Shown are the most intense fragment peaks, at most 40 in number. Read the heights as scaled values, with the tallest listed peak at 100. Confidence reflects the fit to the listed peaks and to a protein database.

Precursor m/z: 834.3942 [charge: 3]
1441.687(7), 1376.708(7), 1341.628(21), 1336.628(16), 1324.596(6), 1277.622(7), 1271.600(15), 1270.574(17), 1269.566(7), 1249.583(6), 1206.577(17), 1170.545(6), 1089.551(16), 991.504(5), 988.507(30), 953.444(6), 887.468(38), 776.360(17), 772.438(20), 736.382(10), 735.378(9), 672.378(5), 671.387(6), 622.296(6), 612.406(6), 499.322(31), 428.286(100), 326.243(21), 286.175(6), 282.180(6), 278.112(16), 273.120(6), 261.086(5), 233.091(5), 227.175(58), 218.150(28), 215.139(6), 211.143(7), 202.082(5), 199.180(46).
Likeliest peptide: YNSSQTIVSNASC(+57.02)TTN(+0.98)C(+57.02)LAPIAK [99%]
PTMs: carbamidomethylation on C13, deamidation on N16 and carbamidomethylation on C17
Molecular formula: C103H169N29O39S2
Protein match: Glyceraldehyde-3-phosphate dehydrogenase (PBANKA_1326400, A0A509AQ04)
Position in protein: 141-163
Peak labels:
428.29	y4+
887.47	y8+
499.32	y5+
988.51	y9+
218.15	y2+
772.44	y7+
776.36	b7-H2O+
1089.55	y10+
1336.63	y12+
278.11	b2+
211.14	int(PI)
282.18	int(LAP)
612.41	y6+
273.12	int(SNA)
215.14	int(TI)
1249.58	y11+
202.08	int(NS)
261.09	b2-NH3+

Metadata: The proteins underwent trypsin digestion. Instrument of acquisition: Q Exactive Plus.